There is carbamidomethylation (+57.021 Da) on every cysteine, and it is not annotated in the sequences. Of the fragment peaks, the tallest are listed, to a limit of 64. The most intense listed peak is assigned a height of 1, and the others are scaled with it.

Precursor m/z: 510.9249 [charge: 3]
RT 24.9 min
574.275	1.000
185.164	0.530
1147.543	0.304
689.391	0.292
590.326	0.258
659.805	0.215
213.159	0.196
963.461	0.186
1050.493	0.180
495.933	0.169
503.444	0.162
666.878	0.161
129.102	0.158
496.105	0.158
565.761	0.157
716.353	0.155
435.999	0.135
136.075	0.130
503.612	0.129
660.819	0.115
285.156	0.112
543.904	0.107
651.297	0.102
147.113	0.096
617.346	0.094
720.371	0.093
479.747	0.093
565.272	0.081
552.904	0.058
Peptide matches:
1) VLGNPSNEEMNAKK 99%
PTMs: none | Elemental formula: C63H107N19O23S | Calculated monoisotopic mass: 1529.7508 Da | Intensity explained: 63% | Source protein: Myosin light chain 1/3, skeletal muscle isoform (Myl1, P05977) | Taxon: Mus musculus | Order not shown by the fragments: G3-N4, N7-E8, E9-K13
What each peak is: 147.11 y1, 720.37 y6, 963.46 y8, 1050.49 y9, 1147.54 y10, 574.28 y10++, 659.81 y12++, 716.35 y13++, 213.16 b2, 129.10 y1-H2O, 565.27 y10-H2O++, 565.76 y10-NH3++, 651.30 y12-NH3++, 185.16 a2, 285.16 int(LGN)

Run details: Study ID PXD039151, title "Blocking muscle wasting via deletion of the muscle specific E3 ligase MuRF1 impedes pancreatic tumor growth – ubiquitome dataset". The sample comes from Mus musculus. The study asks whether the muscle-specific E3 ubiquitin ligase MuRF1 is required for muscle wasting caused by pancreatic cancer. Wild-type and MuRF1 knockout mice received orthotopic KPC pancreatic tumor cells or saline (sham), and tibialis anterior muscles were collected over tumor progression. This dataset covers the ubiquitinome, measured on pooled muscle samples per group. Sample conditions: material: tibialis anterior muscle (pooled); extract: diGly (K-ε-GG) ubiquitin remnant peptide enrichment. Enzyme: trypsin. MS/MS on Orbitrap Fusion Lumos, fragmentation by HCD.